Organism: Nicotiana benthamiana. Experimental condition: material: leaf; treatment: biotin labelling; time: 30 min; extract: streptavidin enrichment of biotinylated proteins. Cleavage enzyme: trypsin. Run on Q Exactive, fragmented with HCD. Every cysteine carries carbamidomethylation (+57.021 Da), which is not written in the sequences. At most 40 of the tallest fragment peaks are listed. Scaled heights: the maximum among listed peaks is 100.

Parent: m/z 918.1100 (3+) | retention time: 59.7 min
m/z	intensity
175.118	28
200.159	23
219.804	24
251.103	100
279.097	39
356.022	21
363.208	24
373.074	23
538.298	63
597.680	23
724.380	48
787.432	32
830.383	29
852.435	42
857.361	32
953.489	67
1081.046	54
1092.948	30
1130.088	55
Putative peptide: DYTDPPPAPLVDFEELTQWSLYR [strong, 90%]
Modified residues: none
Chemical formula: C128H182N28O40
Calculated mass: 2751.3068 Da
Explained intensity: 62%
Backbone bonds with an ion: 8 of 22
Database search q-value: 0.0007
Measured neutral mass: 2751.308 Da
Peak annotations: 175.118 = y1+; 538.298 = y4+; 724.380 = y5+; 852.435 = y6+; 953.489 = y7+; 1081.046 = y18++; 279.097 = b2+; 857.361 = b8+; 251.103 = a2+